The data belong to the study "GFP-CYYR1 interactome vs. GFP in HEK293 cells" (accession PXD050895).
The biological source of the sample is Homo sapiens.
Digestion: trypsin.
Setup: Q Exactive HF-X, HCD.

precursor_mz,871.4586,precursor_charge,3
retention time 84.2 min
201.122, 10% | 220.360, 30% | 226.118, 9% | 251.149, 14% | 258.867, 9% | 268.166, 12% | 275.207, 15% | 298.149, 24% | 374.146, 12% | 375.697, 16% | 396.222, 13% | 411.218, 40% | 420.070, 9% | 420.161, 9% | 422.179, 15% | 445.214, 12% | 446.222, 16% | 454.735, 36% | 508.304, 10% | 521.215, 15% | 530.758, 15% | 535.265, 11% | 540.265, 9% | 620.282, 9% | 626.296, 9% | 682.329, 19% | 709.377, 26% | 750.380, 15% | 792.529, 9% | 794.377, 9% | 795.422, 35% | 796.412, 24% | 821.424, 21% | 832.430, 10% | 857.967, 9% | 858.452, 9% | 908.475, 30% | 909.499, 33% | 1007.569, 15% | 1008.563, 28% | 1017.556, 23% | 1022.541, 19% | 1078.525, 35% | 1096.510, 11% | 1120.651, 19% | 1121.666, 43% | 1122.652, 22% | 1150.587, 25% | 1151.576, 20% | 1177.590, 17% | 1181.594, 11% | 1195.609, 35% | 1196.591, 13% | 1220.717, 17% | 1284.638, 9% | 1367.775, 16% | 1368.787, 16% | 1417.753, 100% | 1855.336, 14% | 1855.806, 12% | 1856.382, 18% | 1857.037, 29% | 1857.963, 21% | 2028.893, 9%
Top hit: HLVTGQNASSTVPAVQNLLFLCGSR 90%
PTMs: none
Formula: C113H186N34O35S
Theoretical neutral mass: 2611.3541 Da
Share of listed intensity explained: 47%
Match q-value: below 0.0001
From protein: Glutamine amidotransferase-like class 1 domain-containing protein 1 (GATD1, Q8NB37)
Protein positions: 195-219
Organism: Homo sapiens
Identified fragments: 422.179: y4; 535.265: y5; 682.329: y6; 795.422: y7; 1022.541: y9; 1150.587: y10; 1417.753: y13; 709.377: y13(2+); 1181.594: y23(2+); 251.149: b2; 750.380: b7; 375.697: b7(2+); 821.424: b8; 411.218: b8(2+); 908.475: b9; 454.735: b9(2+); 1195.609: b12; 446.222: b9-NH3(2+); 1078.525: b11-H2O; 540.265: b11-NH3(2+); 1177.590: b12-H2O; 201.122: internal VT; 268.166: internal VPA; 396.222: internal PAVQ
Likely also present: GMGGAFVLVLYDEIKK (2+, m/z 870.47): 275.207: y2; 374.146: b5; 521.215: b6; 620.282: b7; 832.430: b9; 1007.569: y8; 1120.651: y9